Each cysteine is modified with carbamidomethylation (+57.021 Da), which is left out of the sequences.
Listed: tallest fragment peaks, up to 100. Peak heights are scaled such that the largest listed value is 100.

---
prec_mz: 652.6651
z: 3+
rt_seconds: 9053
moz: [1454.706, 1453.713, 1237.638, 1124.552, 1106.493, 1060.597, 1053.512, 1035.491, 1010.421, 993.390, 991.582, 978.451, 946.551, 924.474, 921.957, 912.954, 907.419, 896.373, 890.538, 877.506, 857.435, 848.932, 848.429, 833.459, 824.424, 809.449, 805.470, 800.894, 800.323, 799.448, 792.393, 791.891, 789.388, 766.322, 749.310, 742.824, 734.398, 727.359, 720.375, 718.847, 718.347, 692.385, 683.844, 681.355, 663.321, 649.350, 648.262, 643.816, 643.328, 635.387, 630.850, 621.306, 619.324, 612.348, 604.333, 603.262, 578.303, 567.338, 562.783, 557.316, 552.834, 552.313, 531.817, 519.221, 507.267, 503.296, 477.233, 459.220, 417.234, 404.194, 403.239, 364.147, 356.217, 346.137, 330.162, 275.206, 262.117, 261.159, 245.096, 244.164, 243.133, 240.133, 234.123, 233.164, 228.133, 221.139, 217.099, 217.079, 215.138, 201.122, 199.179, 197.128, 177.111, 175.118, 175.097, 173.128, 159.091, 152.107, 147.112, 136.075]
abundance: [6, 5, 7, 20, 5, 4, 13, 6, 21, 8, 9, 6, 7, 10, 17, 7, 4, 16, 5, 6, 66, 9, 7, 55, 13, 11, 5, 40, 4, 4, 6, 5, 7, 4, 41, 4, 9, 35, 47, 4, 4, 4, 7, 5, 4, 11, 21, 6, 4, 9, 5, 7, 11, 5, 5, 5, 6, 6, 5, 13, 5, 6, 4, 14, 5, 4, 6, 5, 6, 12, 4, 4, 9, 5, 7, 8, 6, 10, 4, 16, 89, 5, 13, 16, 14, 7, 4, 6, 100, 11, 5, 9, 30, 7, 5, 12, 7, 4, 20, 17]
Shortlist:
#1 LELFSELAEDKENYKK (confidence 0.99)
Modifications: none | Formula: C88H138N20O30 | Calculated monoisotopic mass: 1954.9888 Da | Mass error: -7.8 ppm | Explained intensity: 49% | Bonds covered: 14 of 15 | Protein match: Heat shock protein HSP 90-beta (HSP90AB1, P08238) | Position in protein: 413-428 | Stretches of unproven order: N13-Y14
Annotation: [(136.075, "imm(Y)"), (147.112, "y1"), (215.138, "a2"), (217.079, "int(SE)"), (233.164, "int(LF-28)"), (243.133, "b2"), (261.159, "int(LF)"), (275.206, "y2"), (330.162, "int(SEL)"), (346.137, "int(FSE-18)"), (356.217, "b3"), (364.147, "int(FSE)"), (477.233, "int(ELFS)"), (552.313, "y4"), (562.783, "y9^2"), (619.324, "y10^2"), (681.355, "y5"), (683.844, "y11^2"), (718.847, "y12-17^2"), (727.359, "y12^2"), (791.891, "y13-18^2"), (792.393, "y13-18^2 iso1"), (800.894, "y13^2"), (809.449, "y6"), (848.429, "y14-18^2"), (848.932, "y14-18^2 iso1"), (857.435, "y14^2"), (912.954, "y15-18^2"), (921.957, "y15^2"), (924.474, "y7"), (1053.512, "y8"), (1124.552, "y9"), (1237.638, "y10"), (1453.713, "y12"), (1454.706, "y12 iso1")]

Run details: The sample derives from Homo sapiens. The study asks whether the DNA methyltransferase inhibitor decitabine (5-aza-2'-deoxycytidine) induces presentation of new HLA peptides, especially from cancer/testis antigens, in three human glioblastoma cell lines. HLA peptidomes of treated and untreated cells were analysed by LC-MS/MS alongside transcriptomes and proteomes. Recorded for this sample: material: glioblastoma cell line cells. Fragment ions were generated by HCD.